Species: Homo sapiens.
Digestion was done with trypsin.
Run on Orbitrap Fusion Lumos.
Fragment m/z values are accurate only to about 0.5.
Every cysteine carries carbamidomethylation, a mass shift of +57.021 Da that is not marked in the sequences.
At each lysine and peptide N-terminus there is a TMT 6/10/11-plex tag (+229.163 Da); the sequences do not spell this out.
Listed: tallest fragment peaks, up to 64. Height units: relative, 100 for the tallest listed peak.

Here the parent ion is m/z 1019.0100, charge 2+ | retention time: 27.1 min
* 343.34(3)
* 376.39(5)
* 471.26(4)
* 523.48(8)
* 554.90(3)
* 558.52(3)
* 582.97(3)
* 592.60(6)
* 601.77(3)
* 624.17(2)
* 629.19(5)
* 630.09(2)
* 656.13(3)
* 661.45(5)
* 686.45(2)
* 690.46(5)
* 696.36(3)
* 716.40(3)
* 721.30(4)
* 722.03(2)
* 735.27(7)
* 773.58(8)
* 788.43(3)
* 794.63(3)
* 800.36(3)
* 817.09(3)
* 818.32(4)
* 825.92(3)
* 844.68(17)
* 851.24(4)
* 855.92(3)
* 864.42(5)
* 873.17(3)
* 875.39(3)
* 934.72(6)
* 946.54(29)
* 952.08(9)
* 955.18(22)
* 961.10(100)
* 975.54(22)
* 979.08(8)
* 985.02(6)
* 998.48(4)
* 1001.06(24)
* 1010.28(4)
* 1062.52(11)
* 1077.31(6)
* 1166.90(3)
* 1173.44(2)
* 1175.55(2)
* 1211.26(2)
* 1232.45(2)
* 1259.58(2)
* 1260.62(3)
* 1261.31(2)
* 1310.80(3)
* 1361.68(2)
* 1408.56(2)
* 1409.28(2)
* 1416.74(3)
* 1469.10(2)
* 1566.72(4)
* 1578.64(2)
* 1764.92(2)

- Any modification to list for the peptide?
  Modified: yes (phosphorylation on S13).

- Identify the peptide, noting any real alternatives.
  LQSAGSAMPTSSS[+79.9663]FK
Conf.: 85%
Other possibilities: LQSAGSAMPTSS[+79.9663]SFK 10%
Positional isomers that this scan does not fully resolve.

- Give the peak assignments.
  376.39: y1 +K, 523.48: y2 +F, 690.46: y3 +S[+79.9663], 864.42: y5 +SS, 1062.52: y7 +PT, 1566.72: y13, 343.34: b1 +L, 471.26: b2 +Q, 558.52: b3 +S, 686.45: b5 +AG, 773.58: b6 +S, 844.68: b7 +A, 975.54: b8 +M, 1260.62: b11 +PTS, 592.60: y3-H3PO4, 1175.55: y8-H2O, 1166.90: y9-H3PO4, 1310.80: y11-H3PO4, 656.13: y11-H3PO4++, 1416.74: b13-H3PO4, 1010.28: precursor-H2O++

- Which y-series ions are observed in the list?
  y1, y2, y3, y5, y7 and y13.

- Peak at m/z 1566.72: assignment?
  m/z 1566.72 corresponds to y13, i.e. the last 13 residues (SAGSAMPTSSSFK), charge 1+.